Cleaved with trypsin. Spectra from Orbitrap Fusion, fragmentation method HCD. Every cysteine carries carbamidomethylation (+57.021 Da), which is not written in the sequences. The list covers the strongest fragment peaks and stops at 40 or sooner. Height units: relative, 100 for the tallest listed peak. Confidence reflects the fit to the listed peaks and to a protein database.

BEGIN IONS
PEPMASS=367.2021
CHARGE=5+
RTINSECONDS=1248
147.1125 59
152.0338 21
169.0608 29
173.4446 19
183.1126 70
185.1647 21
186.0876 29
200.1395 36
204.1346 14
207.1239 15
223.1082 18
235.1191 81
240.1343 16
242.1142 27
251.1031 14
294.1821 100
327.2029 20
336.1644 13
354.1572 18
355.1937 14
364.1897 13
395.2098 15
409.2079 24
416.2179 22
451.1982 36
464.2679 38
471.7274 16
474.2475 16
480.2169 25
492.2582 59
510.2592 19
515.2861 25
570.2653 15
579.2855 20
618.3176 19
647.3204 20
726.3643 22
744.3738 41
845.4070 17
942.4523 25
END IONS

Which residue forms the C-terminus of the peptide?
Lysine, written K.

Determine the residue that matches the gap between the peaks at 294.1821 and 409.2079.
The distance between the peaks is 115.0258, which fits the residue mass of asparagine (N) with deamidation, 115.0269.

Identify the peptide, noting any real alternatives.
GQVLAKPGSIHPHTN(deam)FK, 98%

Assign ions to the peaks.
  294.1821 y2
  492.2582 int PGSIH
  147.1125 y1
  744.3738 y6
  451.1982 int PHTN(deam)
  169.0608 b2-NH3
  186.0876 b2
  242.1142 int PGS
  409.2079 y3
  726.3643 y6-H2O
  647.3204 y5
  510.2592 y4
  618.3176 y11++

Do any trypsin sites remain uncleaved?
No, none.

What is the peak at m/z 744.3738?
Ion y6 is the peak at m/z 744.3738: the last 6 residues (PHTNFK), charge 1+.

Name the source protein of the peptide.
Elongation factor Tu (tuf, Q8R603), residues 290 to 306.